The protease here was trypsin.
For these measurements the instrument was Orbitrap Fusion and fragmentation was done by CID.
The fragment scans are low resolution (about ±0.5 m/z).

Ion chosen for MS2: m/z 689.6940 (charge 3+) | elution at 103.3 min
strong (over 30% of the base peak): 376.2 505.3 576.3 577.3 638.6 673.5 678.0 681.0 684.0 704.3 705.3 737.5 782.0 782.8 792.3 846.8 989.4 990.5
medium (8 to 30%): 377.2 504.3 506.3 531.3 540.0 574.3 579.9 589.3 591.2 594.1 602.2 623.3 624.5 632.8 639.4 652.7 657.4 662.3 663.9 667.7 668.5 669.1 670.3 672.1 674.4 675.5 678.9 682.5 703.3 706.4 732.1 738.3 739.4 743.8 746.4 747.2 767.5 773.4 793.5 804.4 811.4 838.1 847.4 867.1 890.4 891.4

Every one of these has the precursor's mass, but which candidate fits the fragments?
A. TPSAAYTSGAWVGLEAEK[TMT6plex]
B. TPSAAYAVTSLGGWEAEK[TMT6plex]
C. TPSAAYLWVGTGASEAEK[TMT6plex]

(C)

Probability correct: 99%
Explained peaks:
| m/z | ion |
|---|---|
| 782.0 | b16(2+) |
| 376.2 | y1 |
| 505.3 | y2 |
| 576.3 | y3 |
| 846.8 | b17(2+) |
| 638.6 | b13(2+) |
| 737.5 | b15-H2O(2+) |
| 704.3 | b7 |
| 577.3 | y3 13C |
| 705.3 | y4 |
| 989.4 | b9 |
| 792.3 | y5 |
| 506.3 | y2 13C |
| 746.4 | b15(2+) |
| 891.4 | y15(2+) |
| 682.5 | y11(2+) |
| 377.2 | y1 13C |
| 890.4 | b8 |
| 574.3 | b11(2+) |
| 540.0 | y9(2+) |
| 706.4 | y4 13C |
| 589.3 | y10(2+) |
| 591.2 | b6 |